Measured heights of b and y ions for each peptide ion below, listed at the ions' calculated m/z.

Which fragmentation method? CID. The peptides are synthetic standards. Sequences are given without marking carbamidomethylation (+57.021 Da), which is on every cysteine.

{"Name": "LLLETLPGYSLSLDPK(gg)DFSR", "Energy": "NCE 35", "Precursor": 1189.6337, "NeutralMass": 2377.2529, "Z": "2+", "ions": [[409.22, 3, "y3"], [469.30, 1, "b4"], [524.25, 3, "y4"], [570.35, 5, "b5"], [683.43, 7, "b6"], [848.42, 12, "y14 2+"], [863.44, 66, "y6"], [904.96, 4, "y15 2+"], [955.49, 2, "y16 2+"], [978.46, 15, "y7"], [1000.57, 3, "b9"], [1020.01, 2, "y17 2+"], [1076.55, 4, "y18 2+"], [1087.60, 1, "b10"], [1091.55, 5, "y8"], [1133.09, 3, "y19 2+"], [1178.58, 8, "y9"], [1287.72, 2, "b12"], [1291.66, 8, "y10"], [1378.70, 20, "y11"], [1400.80, 1, "b13"], [1515.83, 11, "b14"], [1541.76, 4, "y12"], [1598.78, 5, "y13"], [1695.83, 100, "y14"], [1808.92, 4, "y15"], [1855.02, 1, "b16"], [1909.97, 2, "y16"], [1970.05, 2, "b17"]]}

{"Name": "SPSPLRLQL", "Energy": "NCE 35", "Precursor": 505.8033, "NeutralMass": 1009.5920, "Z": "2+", "ions": [[185.09, 29, "b2"], [260.16, 6, "y2"], [272.12, 19, "b3"], [369.18, 7, "b4"], [370.24, 28, "y6 2+"], [373.24, 6, "y3"], [376.23, 1, "b7 2+"], [413.76, 100, "y7 2+"], [440.26, 65, "b8 2+"], [462.29, 31, "y8 2+"], [482.26, 6, "b5"], [529.35, 10, "y4"], [638.36, 12, "b6"], [642.43, 11, "y5"], [739.48, 89, "y6"], [751.45, 11, "b7"], [826.51, 40, "y7"], [879.50, 8, "b8"]]}

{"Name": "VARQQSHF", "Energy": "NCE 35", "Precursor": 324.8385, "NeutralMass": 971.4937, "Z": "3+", "ions": [[166.09, 2, "y1"], [171.11, 2, "b2"], [228.14, 2, "b4 2+"], [390.18, 7, "y3"], [401.70, 31, "y6 2+"], [404.21, 4, "b7 2+"], [437.22, 100, "y7 2+"]]}

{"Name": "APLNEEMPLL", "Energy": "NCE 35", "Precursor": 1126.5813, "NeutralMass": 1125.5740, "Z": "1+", "ions": [[342.24, 4, "y3"], [396.22, 3, "b4"], [473.28, 5, "y4"], [525.27, 11, "b5"], [654.31, 24, "b6"], [785.35, 100, "b7"], [845.41, 3, "y7"], [882.40, 6, "b8"], [958.49, 1, "y8"], [995.49, 50, "b9"], [1055.54, 3, "y9"]]}

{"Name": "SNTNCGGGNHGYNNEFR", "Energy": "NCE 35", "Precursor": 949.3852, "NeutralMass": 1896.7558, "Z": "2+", "ions": [[322.19, 21, "y2"], [451.23, 6, "y3"], [565.27, 17, "y4"], [577.20, 4, "b5"], [661.29, 6, "y12 2+"], [679.32, 34, "y5"], [724.27, 6, "b14 2+"], [741.30, 23, "y13 2+"], [798.32, 23, "y14 2+"], [842.38, 26, "y6"], [848.85, 38, "y15 2+"], [862.31, 6, "b9"], [899.40, 100, "y7"], [905.87, 9, "y16 2+"], [999.37, 40, "b10"], [1036.46, 49, "y8"], [1056.39, 11, "b11"], [1150.50, 11, "y9"], [1207.52, 15, "y10"], [1219.45, 19, "b12"], [1264.55, 15, "y11"], [1321.57, 28, "y12"], [1333.50, 11, "b13"], [1447.54, 4, "b14"], [1481.60, 9, "y13"], [1576.58, 17, "b15"], [1595.64, 2, "y14"], [1723.65, 6, "b16"]]}

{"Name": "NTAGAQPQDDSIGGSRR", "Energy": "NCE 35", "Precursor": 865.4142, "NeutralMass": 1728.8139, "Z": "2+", "ions": [[344.16, 2, "b4"], [415.19, 8, "b5"], [424.22, 5, "y8 2+"], [532.30, 3, "y5"], [543.25, 18, "b6"], [594.29, 17, "y11 2+"], [645.38, 2, "y6"], [693.84, 6, "y13 2+"], [722.35, 9, "y14 2+"], [732.41, 91, "y7"], [757.87, 12, "y15 2+"], [768.36, 2, "b8"], [808.39, 5, "y16 2+"], [847.44, 100, "y8"], [883.39, 12, "b9"], [962.47, 3, "y9"], [998.42, 23, "b10"], [1187.58, 8, "y11"], [1555.71, 6, "b16"]]}